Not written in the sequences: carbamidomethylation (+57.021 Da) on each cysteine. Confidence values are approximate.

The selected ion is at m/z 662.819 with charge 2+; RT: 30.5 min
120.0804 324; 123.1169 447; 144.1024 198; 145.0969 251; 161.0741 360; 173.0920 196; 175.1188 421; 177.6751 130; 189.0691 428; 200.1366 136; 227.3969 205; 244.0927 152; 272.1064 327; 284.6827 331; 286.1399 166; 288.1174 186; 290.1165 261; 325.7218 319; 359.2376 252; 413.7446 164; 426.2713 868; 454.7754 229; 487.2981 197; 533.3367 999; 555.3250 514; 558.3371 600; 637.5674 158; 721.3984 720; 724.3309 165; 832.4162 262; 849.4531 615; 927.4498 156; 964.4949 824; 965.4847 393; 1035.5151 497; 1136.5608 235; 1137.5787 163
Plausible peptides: {"GMTADQYAQALR": 0.99}
Share of listed intensity explained: 53%; Backbone bonds with an ion: 9 of 11; Source protein: Periplasmic chaperone PpiD (ppiD, P0ADY1); Protein positions: 146-157; Species: Escherichia coli; Measured neutral mass: 1323.623 Da
Assigned peaks:
120.0804 324 none; 123.1169 447 none; 144.1024 198 none; 145.0969 251 internal TA-CO; 161.0741 360 a2; 173.0920 196 internal TA; 175.1188 421 y1; 177.6751 130 none; 189.0691 428 b2; 200.1366 136 none; 227.3969 205 none; 244.0927 152 internal DQ; 272.1064 327 b3-H2O; 284.6827 331 none; 286.1399 166 none; 288.1174 186 internal TAD; 290.1165 261 b3; 325.7218 319 none; 359.2376 252 y3; 413.7446 164 none; 426.2713 868 none; 454.7754 229 none; 487.2981 197 y4; 533.3367 999 none; 555.3250 514 none; 558.3371 600 y5; 637.5674 158 none; 721.3984 720 y6; 724.3309 165 none; 832.4162 262 y7-NH3; 849.4531 615 y7; 927.4498 156 none; 964.4949 824 y8; 965.4847 393 none; 1035.5151 497 y9; 1136.5608 235 y10; 1137.5787 163 none

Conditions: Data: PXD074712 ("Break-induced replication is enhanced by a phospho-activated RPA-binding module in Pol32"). Species listed for the study: Escherichia coli and Saccharomyces cerevisiae. Sample details: material: recombinant Trx-Pol32 RBM (aa 248-264) fusion protein expressed in E. coli; treatment: in vitro kinase reaction with TAP-tagged Rim11. The digesting enzyme was trypsin. Setup: Orbitrap Exploris 480, HCD.